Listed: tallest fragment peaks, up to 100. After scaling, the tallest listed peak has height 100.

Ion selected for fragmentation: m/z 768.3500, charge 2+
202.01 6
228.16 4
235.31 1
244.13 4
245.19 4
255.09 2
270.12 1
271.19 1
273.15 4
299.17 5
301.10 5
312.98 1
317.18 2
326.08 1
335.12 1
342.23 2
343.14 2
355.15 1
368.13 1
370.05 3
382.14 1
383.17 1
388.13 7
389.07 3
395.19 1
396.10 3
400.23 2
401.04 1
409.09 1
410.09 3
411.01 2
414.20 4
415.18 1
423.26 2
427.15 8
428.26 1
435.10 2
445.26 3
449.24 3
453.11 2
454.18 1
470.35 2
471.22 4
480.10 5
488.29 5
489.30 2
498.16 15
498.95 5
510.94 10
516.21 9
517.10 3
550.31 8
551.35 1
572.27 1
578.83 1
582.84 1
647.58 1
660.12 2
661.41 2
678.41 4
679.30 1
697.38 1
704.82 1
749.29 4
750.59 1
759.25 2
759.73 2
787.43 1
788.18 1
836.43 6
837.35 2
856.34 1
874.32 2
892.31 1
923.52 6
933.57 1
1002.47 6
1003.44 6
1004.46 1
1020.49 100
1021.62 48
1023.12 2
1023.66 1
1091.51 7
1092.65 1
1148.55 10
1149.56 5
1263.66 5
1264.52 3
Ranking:
1. SGGADGAPSSAQTGGTSK, 99%
Modified residues: none | Molecular formula: C59H98N20O28 | Calculated monoisotopic mass: 1534.6859 Da | Error: -0.3 ppm | Matched intensity: 72% | Peptide ends: one end was not made by the enzyme | Order taken from the database: S1-G3, G14-K18
Ions assigned:
- 202.01: b3
- 273.15: b4
- 370.05: b5-H2O
- 388.13: b5
- 427.15: b6-H2O
- 428.26: b6-H2O+i
- 445.26: b6
- 449.24: y5
- 488.29: a7
- 498.16: b7-H2O
- 510.94: y11²⁺
- 516.21: b7
- 517.10: b7+i
- 550.31: y6
- 551.35: y6+i
- 661.41: y7-NH3
- 678.41: y7
- 679.30: y7+i
- 749.29: y8
- 836.43: y9
- 837.35: y9+i
- 923.52: y10
- 1002.47: y11-H2O
- 1020.49: y11
- 1021.62: y11+i
- 1091.51: y12
- 1092.65: y12+i
- 1148.55: y13
- 1149.56: y13+i
- 1263.66: y14
- 1264.52: y14+i

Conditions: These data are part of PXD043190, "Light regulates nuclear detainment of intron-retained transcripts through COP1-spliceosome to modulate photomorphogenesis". The sample derives from Arabidopsis thaliana. Recorded for this sample: genotype: DCS5 overexpression (YFP tag); treatment: immunoprecipitation bait DCS5 (YFP tag). The digesting enzyme was trypsin. Mass spectrometer Orbitrap Fusion, fragmentation HCD. Fragment tolerance: 0.5 m/z.